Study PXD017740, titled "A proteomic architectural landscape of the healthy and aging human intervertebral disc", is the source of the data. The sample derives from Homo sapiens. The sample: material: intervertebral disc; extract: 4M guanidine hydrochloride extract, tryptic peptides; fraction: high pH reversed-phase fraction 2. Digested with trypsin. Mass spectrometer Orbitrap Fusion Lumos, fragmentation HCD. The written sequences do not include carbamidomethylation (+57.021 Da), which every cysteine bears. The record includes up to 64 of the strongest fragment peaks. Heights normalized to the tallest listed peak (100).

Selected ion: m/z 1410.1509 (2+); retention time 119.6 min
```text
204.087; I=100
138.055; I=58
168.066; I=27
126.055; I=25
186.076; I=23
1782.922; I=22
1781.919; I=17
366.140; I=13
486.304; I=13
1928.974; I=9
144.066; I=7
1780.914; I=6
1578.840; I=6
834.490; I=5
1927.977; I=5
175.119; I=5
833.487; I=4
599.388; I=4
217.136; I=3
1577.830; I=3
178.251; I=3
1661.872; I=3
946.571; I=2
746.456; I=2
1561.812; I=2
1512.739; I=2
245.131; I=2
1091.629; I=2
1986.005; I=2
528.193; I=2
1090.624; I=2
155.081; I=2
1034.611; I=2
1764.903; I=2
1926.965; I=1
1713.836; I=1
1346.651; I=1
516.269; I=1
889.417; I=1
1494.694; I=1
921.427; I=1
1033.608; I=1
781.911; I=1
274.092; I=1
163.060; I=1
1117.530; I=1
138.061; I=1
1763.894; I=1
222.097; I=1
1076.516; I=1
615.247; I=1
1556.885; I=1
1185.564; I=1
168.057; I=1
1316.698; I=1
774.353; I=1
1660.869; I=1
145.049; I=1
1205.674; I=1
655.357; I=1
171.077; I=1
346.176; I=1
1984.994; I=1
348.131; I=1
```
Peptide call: MIEN[Glycan:HexNAc3Hex3Fuc1]GSLSFLPTLR (90%)
Chemical formula: C118H195N21O55S; Precursor mass error: +1.6 ppm; Share of listed intensity explained: 68%; Protein: Biglycan (BGN, P21810); Precursor neutral mass: 2818.287 Da; Order not fixed by the main ion series: M1-I2, E3-N4, P11-L13
Labelled peaks:
```text
204.087; I=100 = HexNAc oxonium
138.055; I=58 = HexNAc fragment oxonium
168.066; I=27 = HexNAc-2H2O oxonium
126.055; I=25 = unassigned
186.076; I=23 = HexNAc-H2O oxonium
1782.922; I=22 = unassigned
1781.919; I=17 = unassigned
366.140; I=13 = HexHexNAc oxonium
486.304; I=13 = y4
1928.974; I=9 = unassigned
144.066; I=7 = HexNAc fragment oxonium
1780.914; I=6 = Y1
1578.840; I=6 = unassigned
834.490; I=5 = unassigned
1927.977; I=5 = unassigned
175.119; I=5 = y1
833.487; I=4 = y7
599.388; I=4 = y5
217.136; I=3 = a2
1577.830; I=3 = Y0
178.251; I=3 = unassigned
1661.872; I=3 = unassigned
946.571; I=2 = y8
746.456; I=2 = y6
1561.812; I=2 = unassigned
1512.739; I=2 = unassigned
245.131; I=2 = b2
1091.629; I=2 = y10 iso1
1986.005; I=2 = unassigned
528.193; I=2 = Hex2HexNAc oxonium
1090.624; I=2 = y10
155.081; I=2 = unassigned
1034.611; I=2 = y9 iso1
1764.903; I=2 = unassigned
1926.965; I=1 = Y1+Fuc
1713.836; I=1 = unassigned
1346.651; I=1 = unassigned
516.269; I=1 = unassigned
889.417; I=1 = unassigned
1494.694; I=1 = unassigned
921.427; I=1 = unassigned
1033.608; I=1 = y9
781.911; I=1 = unassigned
274.092; I=1 = unassigned
163.060; I=1 = unassigned
1117.530; I=1 = unassigned
138.061; I=1 = unassigned
1763.894; I=1 = unassigned
222.097; I=1 = unassigned
1076.516; I=1 = unassigned
615.247; I=1 = b6-NH3
1556.885; I=1 = unassigned
1185.564; I=1 = unassigned
168.057; I=1 = unassigned
1316.698; I=1 = unassigned
774.353; I=1 = unassigned
1660.869; I=1 = unassigned
145.049; I=1 = unassigned
1205.674; I=1 = unassigned
655.357; I=1 = unassigned
171.077; I=1 = unassigned
346.176; I=1 = a3
1984.994; I=1 = unassigned
348.131; I=1 = unassigned
```